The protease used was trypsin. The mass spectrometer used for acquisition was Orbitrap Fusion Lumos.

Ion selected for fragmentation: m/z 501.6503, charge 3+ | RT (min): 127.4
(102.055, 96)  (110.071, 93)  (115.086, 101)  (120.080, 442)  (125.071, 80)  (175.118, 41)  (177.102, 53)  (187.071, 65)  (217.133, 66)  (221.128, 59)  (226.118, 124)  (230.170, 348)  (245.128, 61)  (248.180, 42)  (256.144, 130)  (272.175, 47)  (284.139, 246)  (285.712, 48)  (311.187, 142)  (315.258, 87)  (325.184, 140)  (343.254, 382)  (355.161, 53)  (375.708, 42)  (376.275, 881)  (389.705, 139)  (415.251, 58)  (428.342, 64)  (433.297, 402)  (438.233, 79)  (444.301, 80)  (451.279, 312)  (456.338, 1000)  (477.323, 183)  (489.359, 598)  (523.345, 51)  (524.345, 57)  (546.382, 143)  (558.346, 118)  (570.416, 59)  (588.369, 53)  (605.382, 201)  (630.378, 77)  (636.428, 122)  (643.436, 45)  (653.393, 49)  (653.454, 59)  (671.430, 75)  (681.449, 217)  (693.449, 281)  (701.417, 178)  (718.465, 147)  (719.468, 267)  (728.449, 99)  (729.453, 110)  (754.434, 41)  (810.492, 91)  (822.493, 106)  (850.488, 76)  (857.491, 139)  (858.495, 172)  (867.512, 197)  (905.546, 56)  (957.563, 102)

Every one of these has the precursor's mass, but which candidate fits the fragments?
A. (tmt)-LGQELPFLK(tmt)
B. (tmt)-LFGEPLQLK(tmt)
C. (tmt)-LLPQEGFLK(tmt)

Best fit: C
The b and y ions that match come to 5 for A, 3 for B and 10 for C.

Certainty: very high
Peak assignments:
mz,ion
102.055,immonium E
120.080,immonium F
187.071,int. EG
226.118,int. PQ
230.170,tag ion
315.258,a1
343.254,b1
355.161,int. PQE
376.275,y1
428.342,a2
456.338,b2
489.359,y2
636.428,y3
653.454,a4
681.449,b4
693.449,y4
810.492,b5
822.493,y5
850.488,b6-NH3
867.512,b6